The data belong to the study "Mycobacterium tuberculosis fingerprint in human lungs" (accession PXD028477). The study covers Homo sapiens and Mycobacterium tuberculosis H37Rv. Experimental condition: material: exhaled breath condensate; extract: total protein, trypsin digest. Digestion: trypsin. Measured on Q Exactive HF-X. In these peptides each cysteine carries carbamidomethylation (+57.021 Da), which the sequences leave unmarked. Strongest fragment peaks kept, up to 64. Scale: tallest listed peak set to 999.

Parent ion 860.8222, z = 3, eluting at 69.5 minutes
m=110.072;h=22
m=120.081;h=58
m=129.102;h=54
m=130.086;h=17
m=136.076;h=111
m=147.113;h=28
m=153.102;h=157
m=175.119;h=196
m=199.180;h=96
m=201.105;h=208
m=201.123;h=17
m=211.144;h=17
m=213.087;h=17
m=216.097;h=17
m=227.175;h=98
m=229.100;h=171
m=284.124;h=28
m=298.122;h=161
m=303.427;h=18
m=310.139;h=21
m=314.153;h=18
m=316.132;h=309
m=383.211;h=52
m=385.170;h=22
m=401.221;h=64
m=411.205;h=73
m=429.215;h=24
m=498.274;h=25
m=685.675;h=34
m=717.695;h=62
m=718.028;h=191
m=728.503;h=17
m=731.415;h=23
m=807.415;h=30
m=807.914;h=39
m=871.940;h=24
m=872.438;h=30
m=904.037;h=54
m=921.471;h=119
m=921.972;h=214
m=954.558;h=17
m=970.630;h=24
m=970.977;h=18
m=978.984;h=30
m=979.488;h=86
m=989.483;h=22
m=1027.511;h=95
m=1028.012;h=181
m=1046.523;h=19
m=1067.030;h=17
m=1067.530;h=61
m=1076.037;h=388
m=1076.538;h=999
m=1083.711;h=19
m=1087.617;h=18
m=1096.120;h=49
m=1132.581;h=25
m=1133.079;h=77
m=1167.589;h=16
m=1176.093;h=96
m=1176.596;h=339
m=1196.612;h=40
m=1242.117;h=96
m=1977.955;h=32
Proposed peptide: LLYPADTPVGNDQLLEILNKLIK
Estimated probability: 0.90
Chemical formula: C119H198N28O35
Theoretical neutral mass: 2579.4574 Da
Matched intensity: 10%
Protein match: Periostin (POSTN, Q15063)
Location: 627-649
Species: Homo sapiens
Precursor neutral mass: 2579.445 Da
Peaks accounted for: y1 (147.113), y6 (728.503), y8 (970.630), y9 (1083.711), y16(2+) (904.037), y17(2+) (954.558), y20(2+) (1096.120), b2 (227.175), y1-18 (129.102), y1-17 (130.086), a2 (199.180), imm. Y (136.076)